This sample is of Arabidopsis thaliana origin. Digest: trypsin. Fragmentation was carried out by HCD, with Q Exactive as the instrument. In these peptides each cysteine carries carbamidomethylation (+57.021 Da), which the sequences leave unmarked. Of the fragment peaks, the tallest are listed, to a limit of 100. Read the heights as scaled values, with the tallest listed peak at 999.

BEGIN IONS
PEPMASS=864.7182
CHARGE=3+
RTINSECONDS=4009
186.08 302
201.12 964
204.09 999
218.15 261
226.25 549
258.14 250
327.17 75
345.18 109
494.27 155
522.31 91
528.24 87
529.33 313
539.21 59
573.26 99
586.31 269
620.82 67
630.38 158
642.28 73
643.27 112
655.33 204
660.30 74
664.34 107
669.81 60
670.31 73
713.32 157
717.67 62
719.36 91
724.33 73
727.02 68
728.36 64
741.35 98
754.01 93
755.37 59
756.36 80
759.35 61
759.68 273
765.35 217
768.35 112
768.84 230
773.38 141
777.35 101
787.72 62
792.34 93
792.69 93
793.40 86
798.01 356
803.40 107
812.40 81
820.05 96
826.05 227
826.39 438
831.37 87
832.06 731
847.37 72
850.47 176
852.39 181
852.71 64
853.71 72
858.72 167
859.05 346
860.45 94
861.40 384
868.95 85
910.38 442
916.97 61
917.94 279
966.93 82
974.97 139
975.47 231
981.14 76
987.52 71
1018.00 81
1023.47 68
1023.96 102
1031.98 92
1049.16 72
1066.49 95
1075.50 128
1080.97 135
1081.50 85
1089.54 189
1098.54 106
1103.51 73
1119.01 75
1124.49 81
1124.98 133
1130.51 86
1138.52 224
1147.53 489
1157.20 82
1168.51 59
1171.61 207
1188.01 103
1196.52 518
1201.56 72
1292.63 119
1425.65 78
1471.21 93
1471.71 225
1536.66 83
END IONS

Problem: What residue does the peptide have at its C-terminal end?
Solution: Lysine, K.

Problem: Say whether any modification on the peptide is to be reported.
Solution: Yes, phosphorylation on S9 and phosphorylation on S13.

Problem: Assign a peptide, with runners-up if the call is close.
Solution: TVGSSNNIS(ph)VQSS(ph)PSHGYTPTIAK - very strong, 98%

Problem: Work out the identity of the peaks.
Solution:
  218.15 y2
  529.33 y5
  630.38 y6
  850.47 y8
  987.52 y9
  494.27 y9(2+)
  1171.61 y11
  586.31 y11(2+)
  669.81 y12(2+)
  1425.65 y13
  713.32 y13(2+)
  777.35 y14(2+)
  910.38 y16(2+)
  966.93 y17(2+)
  1023.96 y18(2+)
  1080.97 y19(2+)
  1124.49 y20(2+)
  1196.52 y22(2+)
  798.01 y22(3+)
  201.12 b2
  258.14 b3
  345.18 b4
  660.30 b7
  773.38 b8
  1188.01 b22(2+)
  620.82 y12-98(2+)
  664.34 y13-98(2+)
  1536.66 y14-17
  728.36 y14-98(2+)
  768.35 y14-18(2+)
  768.84 y14-17(2+)
  861.40 y16-98(2+)
  917.94 y17-98(2+)
  974.97 y18-98(2+)
  1031.98 y19-98(2+)
  1075.50 y20-98(2+)
  1119.01 y21-98(2+)
  1147.53 y22-98(2+)
  327.17 b4-18
  528.24 b6-18
  642.28 b7-18
  643.27 b7-17
  755.37 b8-18
  756.36 b8-17
  832.06 precursor-98(3+)
  858.72 precursor-18(3+)
  859.05 precursor-17(3+)
  670.31 y12(2+) isotope
  975.47 y18-98(2+) isotope